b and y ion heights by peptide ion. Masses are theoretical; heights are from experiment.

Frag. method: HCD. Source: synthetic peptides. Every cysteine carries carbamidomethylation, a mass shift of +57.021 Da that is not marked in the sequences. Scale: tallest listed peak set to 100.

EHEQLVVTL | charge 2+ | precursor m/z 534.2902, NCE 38
132.102 46 y1
233.150 99 y2
267.109 42 b2
319.151 2 b5++
332.218 2 y3
396.151 34 b3
524.210 72 b4
637.294 100 b5
736.362 56 b6
835.431 9 b7

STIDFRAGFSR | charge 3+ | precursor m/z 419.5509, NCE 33
175.119 7 y1
189.087 7 b2
262.151 1 y2
347.193 2 y6++
420.727 100 y7++
466.241 5 y4
478.241 34 y8++
534.783 31 y9++
537.278 11 y5
585.307 8 y10++

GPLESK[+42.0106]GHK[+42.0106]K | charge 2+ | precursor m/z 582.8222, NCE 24
147.113 20 y1
155.081 52 b2
268.166 40 b3
317.218 41 y2
397.208 32 b4
449.243 20 y7++
454.277 10 y3
484.240 3 b5
505.785 23 y8++
509.769 12 b9++
511.299 45 y4
554.311 42 y9++
654.346 10 b6
681.404 24 y5
711.367 2 b7
768.436 100 y6
848.426 29 b8
897.479 93 y7
1010.563 42 y8
1018.532 29 b9

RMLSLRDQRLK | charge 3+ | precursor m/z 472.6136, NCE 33
147.113 100 y1
201.120 21 b3++
260.197 18 y2
379.229 15 b6++
401.233 10 b3
408.246 10 y6++
436.742 90 b7++
488.265 38 b4
500.771 21 b8++
544.357 54 y4
564.846 23 y9++
630.366 31 y10++
635.364 10 b10++
659.383 15 y5
815.485 26 y6

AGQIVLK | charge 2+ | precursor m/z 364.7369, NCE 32
129.066 48 b2
147.113 100 y1
257.124 26 b3
260.197 77 y2
359.265 38 y3
370.208 6 b4
472.349 38 y4
600.408 13 y5
657.429 53 y6

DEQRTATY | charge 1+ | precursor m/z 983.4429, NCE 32
245.077 8 b2
283.129 5 y2
373.135 11 b3
529.237 28 b4
611.315 5 y5
630.284 7 b5
701.321 6 b6
739.373 97 y6
802.369 12 b7
868.416 100 y7

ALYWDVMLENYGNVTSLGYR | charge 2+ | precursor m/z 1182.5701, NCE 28
175.119 36 y1
338.182 9 y2
348.192 31 b3
395.204 83 y3
508.288 14 y4
595.320 57 y5
649.298 29 b5
696.367 57 y6
748.366 49 b6
795.436 15 y7
879.407 52 b7
909.479 17 y8
966.500 97 y9
992.491 31 b8
1121.534 14 b9
1129.564 59 y10
1243.607 68 y11
1372.649 100 y12
1485.733 69 y13
1616.774 43 y14

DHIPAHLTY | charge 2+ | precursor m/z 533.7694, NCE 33
182.081 9 y1
253.093 100 b2
283.129 19 y2
336.167 54 b6++
366.177 52 b3
392.709 24 b7++
396.213 1 y3
443.233 24 b8++
476.256 6 y8++
534.267 14 b5
604.309 3 y5
671.326 22 b6
701.362 50 y6
784.410 9 b7
814.446 21 y7
885.458 1 b8

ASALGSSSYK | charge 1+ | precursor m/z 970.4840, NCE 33
147.113 18 y1
159.076 2 b2
230.114 15 b3
310.176 30 y2
343.198 16 b4
397.208 52 y3
400.219 15 b5
484.240 63 y4
487.251 11 b6
571.272 51 y5
574.283 5 b7
628.294 100 y6
661.315 6 b8
741.378 56 y7
812.415 30 y8
824.378 4 b9
899.447 14 y9